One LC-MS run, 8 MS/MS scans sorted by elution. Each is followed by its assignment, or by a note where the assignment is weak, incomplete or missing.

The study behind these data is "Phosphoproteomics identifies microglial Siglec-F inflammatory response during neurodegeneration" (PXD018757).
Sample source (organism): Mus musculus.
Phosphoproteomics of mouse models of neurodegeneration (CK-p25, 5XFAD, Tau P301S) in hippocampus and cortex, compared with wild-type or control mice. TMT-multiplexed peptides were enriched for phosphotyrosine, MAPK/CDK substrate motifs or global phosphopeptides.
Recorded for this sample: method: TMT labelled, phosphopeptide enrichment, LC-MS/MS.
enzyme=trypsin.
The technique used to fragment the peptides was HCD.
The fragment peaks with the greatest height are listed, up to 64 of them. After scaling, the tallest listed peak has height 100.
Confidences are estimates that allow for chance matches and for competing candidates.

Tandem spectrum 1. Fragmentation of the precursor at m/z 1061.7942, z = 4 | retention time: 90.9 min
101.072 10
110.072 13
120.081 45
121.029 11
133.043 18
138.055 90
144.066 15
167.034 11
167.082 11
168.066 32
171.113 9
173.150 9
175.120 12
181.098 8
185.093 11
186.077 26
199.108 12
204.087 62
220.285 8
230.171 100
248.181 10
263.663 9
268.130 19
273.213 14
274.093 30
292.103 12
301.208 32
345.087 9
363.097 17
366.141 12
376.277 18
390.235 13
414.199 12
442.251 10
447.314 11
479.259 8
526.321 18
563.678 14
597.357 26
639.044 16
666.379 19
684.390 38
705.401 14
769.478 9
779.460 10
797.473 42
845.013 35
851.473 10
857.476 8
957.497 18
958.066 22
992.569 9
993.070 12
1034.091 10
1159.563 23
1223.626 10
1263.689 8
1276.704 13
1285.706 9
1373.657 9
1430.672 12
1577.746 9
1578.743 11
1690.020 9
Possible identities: {"(tmt)-APQASIC(cam)SDVDGFPTSQATS(ph)PEPGK(tmt)K(tmt)DEEAK(tmt)": "high"}
Backbone bonds with an ion: 15 of 30 | Protein's organism: Mus musculus
Assigned peaks: [(101.072, "imm(Q)"), (120.081, "imm(F)"), (133.043, "imm(C(cam))"), (230.171, "whole tag"), (273.213, "a1"), (301.208, "b1"), (345.087, "int(C(cam)SD-H2O)"), (363.097, "int(C(cam)SD)"), (376.277, "y1"), (414.199, "int(PTSQ)"), (447.314, "y2"), (526.321, "b3"), (563.678, "y9³⁺"), (597.357, "b4"), (639.044, "y11³⁺"), (666.379, "b5-H2O"), (684.390, "b5"), (705.401, "y4"), (769.478, "a6"), (779.460, "b6-H2O"), (797.473, "b6"), (845.013, "y9²⁺"), (957.497, "b7"), (958.066, "y11²⁺"), (992.569, "y12-H3PO4²⁺"), (993.070, "y12-H3PO4²⁺ iso1"), (1159.563, "b9"), (1373.657, "b11"), (1430.672, "b12"), (1577.746, "b13"), (1578.743, "b13 iso1")]

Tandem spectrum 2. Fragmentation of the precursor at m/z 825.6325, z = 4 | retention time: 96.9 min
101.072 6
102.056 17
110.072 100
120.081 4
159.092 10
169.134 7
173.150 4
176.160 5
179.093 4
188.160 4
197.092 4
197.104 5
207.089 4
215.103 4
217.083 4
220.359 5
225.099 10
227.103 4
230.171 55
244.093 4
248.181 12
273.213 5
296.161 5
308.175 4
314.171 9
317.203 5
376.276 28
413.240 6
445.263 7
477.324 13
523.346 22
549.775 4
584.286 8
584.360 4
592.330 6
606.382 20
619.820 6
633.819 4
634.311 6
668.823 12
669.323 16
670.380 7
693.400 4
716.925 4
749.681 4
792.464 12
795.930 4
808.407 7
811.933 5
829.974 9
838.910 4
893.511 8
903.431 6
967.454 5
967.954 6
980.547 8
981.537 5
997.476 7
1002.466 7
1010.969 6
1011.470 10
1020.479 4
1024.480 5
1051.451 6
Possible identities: {"(tmt)-SQFSESESRS(ph)PLEEESHSTWM(ox)FK(tmt)": "high"}
Backbone bonds with an ion: 9 of 22
Assigned peaks: [(101.072, "imm(Q)"), (102.056, "imm(E)"), (110.072, "imm(H)"), (120.081, "imm(F)"), (159.092, "imm(W)"), (197.104, "int(SH-CO)"), (207.089, "int(SH-H2O)"), (217.083, "int(SE)"), (225.099, "int(SH)"), (230.171, "whole tag"), (317.203, "b1"), (376.276, "y1"), (445.263, "b2"), (523.346, "y2"), (592.330, "b3"), (606.382, "y3-CH4SO"), (634.311, "b9²⁺"), (668.823, "b10-H3PO4²⁺"), (669.323, "b10-H3PO4²⁺ iso1"), (670.380, "y3"), (792.464, "y4-CH4SO"), (808.407, "b5"), (893.511, "y5-CH4SO"), (967.454, "b15-H3PO4²⁺"), (967.954, "b15-H3PO4²⁺ iso1"), (980.547, "y6-CH4SO"), (1010.969, "b16-H3PO4²⁺"), (1011.470, "b16-H3PO4²⁺ iso1"), (1024.480, "b7"), (1051.451, "b16-NH3²⁺")]

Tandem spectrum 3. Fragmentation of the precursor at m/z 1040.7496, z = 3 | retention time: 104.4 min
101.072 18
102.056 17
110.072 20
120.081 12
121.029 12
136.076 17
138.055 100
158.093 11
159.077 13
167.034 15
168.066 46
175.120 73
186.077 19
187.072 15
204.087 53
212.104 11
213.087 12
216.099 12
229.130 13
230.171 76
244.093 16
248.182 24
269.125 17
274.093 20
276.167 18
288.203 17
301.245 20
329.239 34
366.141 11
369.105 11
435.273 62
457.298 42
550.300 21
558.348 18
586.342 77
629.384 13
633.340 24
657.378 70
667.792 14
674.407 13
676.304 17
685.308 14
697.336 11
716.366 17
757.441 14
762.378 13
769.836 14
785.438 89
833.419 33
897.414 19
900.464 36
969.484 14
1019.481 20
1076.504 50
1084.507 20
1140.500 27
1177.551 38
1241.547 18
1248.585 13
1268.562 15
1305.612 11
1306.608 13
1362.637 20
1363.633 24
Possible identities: {"(tmt)-VQEAQDS(ph)DSDT(ph)EGGATGGEAEM(ox)DFLR": "low", "(tmt)-VQEAQDS(ph)DS(ph)DTEGGATGGEAEM(ox)DFLR": "low", "(tmt)-VQEAQDSDS(ph)DT(ph)EGGATGGEAEM(ox)DFLR": "very low"}
Positional isomers that this scan does not fully resolve.
Protein's organism: Mus musculus
Assigned peaks, taking the likeliest candidate: [(101.072, "imm(Q)"), (102.056, "imm(E)"), (120.081, "imm(F)"), (158.093, "y1-NH3"), (159.077, "int(TG)"), (175.120, "y1"), (187.072, "int(EG)"), (216.099, "int(TGG)"), (230.171, "whole tag"), (244.093, "int(QD)"), (288.203, "y2"), (301.245, "a1"), (329.239, "b1"), (435.273, "y3"), (457.298, "b2"), (550.300, "y4"), (558.348, "a3"), (586.342, "b3"), (629.384, "a4"), (633.340, "y5-CH4SO"), (657.378, "b4"), (676.304, "y13-H2O²⁺"), (685.308, "y13²⁺"), (697.336, "y5"), (757.441, "a5"), (762.378, "y6-CH4SO"), (785.438, "b5"), (833.419, "y7-CH4SO"), (897.414, "y7"), (900.464, "b6"), (969.484, "b7-H3PO4"), (1019.481, "y9-CH4SO"), (1076.504, "y10-CH4SO"), (1084.507, "b8-H3PO4"), (1140.500, "y10"), (1177.551, "y11-CH4SO"), (1241.547, "y11"), (1248.585, "y12-CH4SO"), (1305.612, "y13-CH4SO"), (1306.608, "y13-CH4SO iso1"), (1362.637, "y14-CH4SO"), (1363.633, "y14-CH4SO iso1")]

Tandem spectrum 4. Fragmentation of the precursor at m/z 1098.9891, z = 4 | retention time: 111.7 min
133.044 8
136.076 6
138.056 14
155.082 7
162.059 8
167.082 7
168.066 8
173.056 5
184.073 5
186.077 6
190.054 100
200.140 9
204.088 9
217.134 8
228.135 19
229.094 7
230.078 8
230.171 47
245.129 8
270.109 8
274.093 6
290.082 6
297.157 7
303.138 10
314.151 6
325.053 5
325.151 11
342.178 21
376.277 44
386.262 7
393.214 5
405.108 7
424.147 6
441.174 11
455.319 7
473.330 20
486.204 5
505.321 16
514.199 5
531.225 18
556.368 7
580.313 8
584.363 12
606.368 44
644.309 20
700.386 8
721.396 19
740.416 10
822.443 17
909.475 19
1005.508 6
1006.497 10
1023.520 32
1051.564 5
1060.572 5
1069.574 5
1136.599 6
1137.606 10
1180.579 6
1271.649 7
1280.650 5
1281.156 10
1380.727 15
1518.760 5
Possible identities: {"(ac)-M(ox)LNNLTDC(cam)EDGDGGANPGDGNPK(tmt)ESS(ph)PFINSTDTEK(tmt)": "moderate", "(ac)-M(ox)LNNLTDC(cam)EDGDGGANPGDGNPK(tmt)ES(ph)SPFINSTDTEK(tmt)": "very low"}
Positional isomers that this scan does not fully resolve.
Assigned peaks, taking the likeliest candidate: [(133.044, "imm(C(cam))"), (155.082, "int(PG)"), (162.059, "a1"), (173.056, "int(DG)"), (190.054, "b1"), (200.140, "int(LN-CO)"), (217.134, "int(PF-CO)"), (228.135, "int(LN)"), (229.094, "int(NN)"), (230.078, "int(GDG)"), (230.171, "whole tag"), (245.129, "int(PF)"), (270.109, "int(PGD)"), (290.082, "int(C(cam)E)"), (303.138, "b2"), (342.178, "int(LNN)"), (376.277, "y1"), (405.108, "int(DC(cam)E)"), (441.174, "int(PGDGN)"), (455.319, "int(PK(tmt))"), (505.321, "y2"), (514.199, "b4-NH3"), (531.225, "b4"), (580.313, "b5-CH4SO"), (584.363, "int(PK(tmt)E)"), (606.368, "y3"), (644.309, "b5"), (721.396, "y4"), (822.443, "y5"), (909.475, "y6"), (1005.508, "y7-H2O"), (1006.497, "y7-NH3"), (1023.520, "y7"), (1060.572, "y15-H3PO4²⁺"), (1136.599, "y8"), (1280.650, "y20-H3PO4²⁺"), (1281.156, "y20-H3PO4²⁺ iso1"), (1380.727, "y10")]

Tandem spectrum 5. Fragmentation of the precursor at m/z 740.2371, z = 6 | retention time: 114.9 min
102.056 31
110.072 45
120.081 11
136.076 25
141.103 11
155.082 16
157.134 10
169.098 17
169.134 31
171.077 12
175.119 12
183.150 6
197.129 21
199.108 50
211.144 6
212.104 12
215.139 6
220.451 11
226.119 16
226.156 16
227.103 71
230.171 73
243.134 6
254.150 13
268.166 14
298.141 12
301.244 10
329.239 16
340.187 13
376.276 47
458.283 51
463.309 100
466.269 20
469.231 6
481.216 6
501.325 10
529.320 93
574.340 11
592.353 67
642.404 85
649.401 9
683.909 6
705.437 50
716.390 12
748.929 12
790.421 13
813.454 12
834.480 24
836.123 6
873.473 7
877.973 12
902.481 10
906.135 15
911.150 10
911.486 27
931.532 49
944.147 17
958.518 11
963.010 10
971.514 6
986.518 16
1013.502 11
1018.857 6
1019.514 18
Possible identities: {"(tmt)-VEAIPNSK(tmt)SEEETS(ph)PLVTHQNPAGPVAIAPELESK(tmt)": "very low", "(tmt)-VEAIPNSK(tmt)S(ph)EEETSPLVTHQNPAGPVAIAPELESK(tmt)": "very low", "(tmt)-VEAIPNS(ph)K(tmt)SEEETSPLVTHQNPAGPVAIAPELESK(tmt)": "very low", "(tmt)-VEAIPNSK(tmt)SEEET(ph)SPLVTHQNPAGPVAIAPELESK(tmt)": "very low"}
Positional isomers that this scan does not fully resolve.
Protein's organism: Mus musculus
Assigned peaks, taking the likeliest candidate: [(102.056, "imm(E)"), (110.072, "imm(H)"), (141.103, "int(PA-CO)"), (155.082, "int(GP)"), (169.098, "int(PA)"), (169.134, "int(PV-CO)"), (183.150, "int(IP-CO)"), (197.129, "int(PV)"), (199.108, "int(PE-CO)"), (211.144, "int(IP)"), (212.104, "int(PN)"), (215.139, "int(EL-CO)"), (226.119, "int(PAG)"), (227.103, "int(PE)"), (230.171, "whole tag"), (243.134, "int(EL)"), (254.150, "int(GPV)"), (268.166, "int(PVA)"), (298.141, "int(APE)"), (301.244, "a1"), (329.239, "b1"), (340.187, "int(PEL)"), (376.276, "y1"), (458.283, "b2"), (463.309, "y2"), (466.269, "y6²⁺"), (469.231, "int(PELE)"), (481.216, "int(THQN)"), (501.325, "a3"), (529.320, "b3"), (574.340, "y3-H2O"), (592.353, "y3"), (642.404, "b4"), (649.401, "b8²⁺"), (683.909, "b9-H2O²⁺"), (705.437, "y4"), (748.929, "b10-NH3²⁺"), (834.480, "y5"), (877.973, "b12-NH3²⁺"), (931.532, "y6"), (971.514, "b14-H3PO4²⁺")]

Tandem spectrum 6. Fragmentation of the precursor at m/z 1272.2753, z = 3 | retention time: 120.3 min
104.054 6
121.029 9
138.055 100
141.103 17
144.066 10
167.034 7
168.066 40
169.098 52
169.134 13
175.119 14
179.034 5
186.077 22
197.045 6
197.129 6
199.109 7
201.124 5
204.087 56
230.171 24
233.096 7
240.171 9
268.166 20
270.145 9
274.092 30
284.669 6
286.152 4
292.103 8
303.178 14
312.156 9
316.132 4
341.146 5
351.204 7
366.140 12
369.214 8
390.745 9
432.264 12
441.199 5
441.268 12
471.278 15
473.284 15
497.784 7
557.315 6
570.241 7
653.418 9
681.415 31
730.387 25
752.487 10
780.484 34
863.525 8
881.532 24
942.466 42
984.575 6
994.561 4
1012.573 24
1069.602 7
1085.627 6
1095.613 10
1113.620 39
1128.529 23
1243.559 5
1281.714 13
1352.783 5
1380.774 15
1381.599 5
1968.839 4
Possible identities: {"(tmt)-GPSPLVTMTPAVPAVTPVDEESS(ph)DGEPDQEAVQR": "very low", "(tmt)-GPSPLVTMTPAVPAVT(ph)PVDEESSDGEPDQEAVQR": "very low", "(tmt)-GPSPLVTMTPAVPAVTPVDEES(ph)SDGEPDQEAVQR": "very low"}
Positional isomers that this scan does not fully resolve.
Protein's organism: Mus musculus
Assigned peaks, taking the likeliest candidate: [(104.054, "imm(M)"), (175.119, "y1"), (230.171, "whole tag"), (268.166, "int(PAV)"), (270.145, "int(TPA)"), (286.152, "y2-NH3"), (303.178, "y2"), (312.156, "int(PVD)"), (341.146, "int(PDQ)"), (369.214, "int(TPAV)"), (441.199, "int(PVDE)"), (471.278, "b3"), (473.284, "y4"), (570.241, "int(PVDEE)"), (653.418, "a5"), (681.415, "b5"), (730.387, "y6"), (752.487, "a6"), (780.484, "b6"), (863.525, "b7-H2O"), (881.532, "b7"), (942.466, "y8"), (984.575, "a8"), (994.561, "b8-H2O"), (1012.573, "b8"), (1085.627, "a9"), (1095.613, "b9-H2O"), (1113.620, "b9"), (1128.529, "y10"), (1243.559, "y11"), (1281.714, "b11"), (1352.783, "a12"), (1380.774, "b12"), (1968.839, "y18-H3PO4")]

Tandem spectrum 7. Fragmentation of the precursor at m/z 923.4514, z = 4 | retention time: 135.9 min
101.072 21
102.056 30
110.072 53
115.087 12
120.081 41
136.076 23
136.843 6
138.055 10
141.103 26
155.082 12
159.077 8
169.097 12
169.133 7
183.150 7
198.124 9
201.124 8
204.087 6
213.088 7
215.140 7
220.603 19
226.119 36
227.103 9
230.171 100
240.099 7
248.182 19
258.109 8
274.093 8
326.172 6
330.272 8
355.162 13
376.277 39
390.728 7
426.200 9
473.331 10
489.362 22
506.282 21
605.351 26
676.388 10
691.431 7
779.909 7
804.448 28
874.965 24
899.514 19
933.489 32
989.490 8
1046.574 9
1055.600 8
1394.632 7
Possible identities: {"(tmt)-FEVAQELT(ph)LSSEAPQEADSFM(ox)GVESGHIK(tmt)": "very low", "(tmt)-FEVAQELTLS(ph)SEAPQEADSFM(ox)GVESGHIK(tmt)": "very low", "(tmt)-FEVAQELTLSS(ph)EAPQEADSFM(ox)GVESGHIK(tmt)": "very low", "(tmt)-FEVAQELTLSSEAPQEADS(ph)FM(ox)GVESGHIK(tmt)": "very low"}
Positional isomers that this scan does not fully resolve.
Protein's organism: Mus musculus
Assigned peaks, taking the likeliest candidate: [(101.072, "imm(Q)"), (102.056, "imm(E)"), (110.072, "imm(H)"), (120.081, "imm(F)"), (230.171, "whole tag"), (355.162, "int(PQE)"), (376.277, "y1"), (426.200, "int(EAPQ)"), (489.362, "y2"), (506.282, "b2"), (605.351, "b3"), (676.388, "b4"), (804.448, "b5"), (899.514, "y6"), (933.489, "b6"), (1046.574, "b7"), (1055.600, "y8")]

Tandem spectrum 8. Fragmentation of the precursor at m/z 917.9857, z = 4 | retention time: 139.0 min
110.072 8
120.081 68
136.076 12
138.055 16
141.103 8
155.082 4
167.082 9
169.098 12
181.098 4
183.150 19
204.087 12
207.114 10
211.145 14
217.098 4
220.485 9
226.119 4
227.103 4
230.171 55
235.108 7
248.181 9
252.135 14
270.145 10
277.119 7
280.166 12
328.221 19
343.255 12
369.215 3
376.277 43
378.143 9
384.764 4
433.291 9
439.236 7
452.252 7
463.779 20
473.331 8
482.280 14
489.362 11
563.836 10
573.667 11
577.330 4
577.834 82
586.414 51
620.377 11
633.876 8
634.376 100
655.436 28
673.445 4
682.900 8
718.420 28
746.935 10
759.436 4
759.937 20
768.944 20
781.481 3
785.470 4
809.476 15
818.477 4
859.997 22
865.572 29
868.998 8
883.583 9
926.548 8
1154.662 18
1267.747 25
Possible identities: {"(tmt)-HK(tmt)SDVEIPATVTAFSFEDDSAPLS(ph)PLK(tmt)": "very high"}
Backbone bonds with an ion: 12 of 26 | Protein's organism: Mus musculus
Assigned peaks: [(110.072, "imm(H)"), (120.081, "imm(F)"), (141.103, "int(PA-CO)"), (169.098, "int(PA)"), (183.150, "int(IP-CO)"), (207.114, "int(FS-CO)"), (211.145, "int(IP)"), (217.098, "int(FS-H2O)"), (230.171, "whole tag"), (235.108, "int(FS)"), (252.135, "int(PAT-H2O)"), (270.145, "int(PAT)"), (277.119, "int(FE)"), (328.221, "y4-H3PO4²⁺"), (369.215, "int(PATV)"), (376.277, "y1"), (378.143, "int(PLS(ph))"), (384.764, "y5-H3PO4²⁺"), (433.291, "y6-H3PO4²⁺"), (463.779, "b4²⁺"), (482.280, "y6²⁺"), (489.362, "y2"), (577.834, "b6²⁺"), (586.414, "y3"), (634.376, "b7²⁺"), (655.436, "y4-H3PO4"), (682.900, "b8²⁺"), (718.420, "b9²⁺"), (759.937, "b10-H2O²⁺"), (768.944, "b10²⁺"), (809.476, "b11-H2O²⁺"), (818.477, "b11²⁺"), (859.997, "b12-H2O²⁺"), (865.572, "y6-H3PO4"), (868.998, "b12²⁺"), (926.548, "b4"), (1154.662, "b6"), (1267.747, "b7")]